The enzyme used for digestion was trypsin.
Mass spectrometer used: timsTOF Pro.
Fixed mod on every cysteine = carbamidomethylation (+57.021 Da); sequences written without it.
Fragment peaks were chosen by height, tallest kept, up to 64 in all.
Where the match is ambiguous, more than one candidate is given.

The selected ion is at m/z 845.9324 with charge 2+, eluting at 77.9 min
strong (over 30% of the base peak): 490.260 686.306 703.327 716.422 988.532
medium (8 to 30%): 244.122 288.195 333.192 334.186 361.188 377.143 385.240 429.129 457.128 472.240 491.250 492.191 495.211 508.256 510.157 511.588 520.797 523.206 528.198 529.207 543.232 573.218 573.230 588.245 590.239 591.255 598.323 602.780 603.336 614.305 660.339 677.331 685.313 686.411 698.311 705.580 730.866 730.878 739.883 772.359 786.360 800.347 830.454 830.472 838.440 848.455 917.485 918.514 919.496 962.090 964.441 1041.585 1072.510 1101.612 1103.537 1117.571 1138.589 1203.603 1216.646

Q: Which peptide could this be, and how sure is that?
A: VNFNDIASNLISDIR - very strong

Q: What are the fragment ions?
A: 288.20 (y2); 333.19 (a3); 361.19 (b3); 377.14 (internal-FND); 472.24 (y4-H2O); 490.26 (y4); 573.23 (b5-NH3); 603.34 (y5); 685.31 (b6-H2O); 686.31 (b6-NH3); 703.33 (b6); 716.42 (y6); 730.88 (y13-NH3++); 830.47 (y7); 917.49 (y8); 988.53 (y9); 1101.61 (y10); 1216.65 (y11)

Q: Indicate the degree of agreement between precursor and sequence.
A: The calculated m/z is 845.9416, so the error is -10.8 ppm.

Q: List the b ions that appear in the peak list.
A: b3 and b6.

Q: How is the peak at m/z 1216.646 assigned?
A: The ion observed at m/z 1216.646 is y11. It represents the last 11 residues (DIASNLISDIR), charge 1+.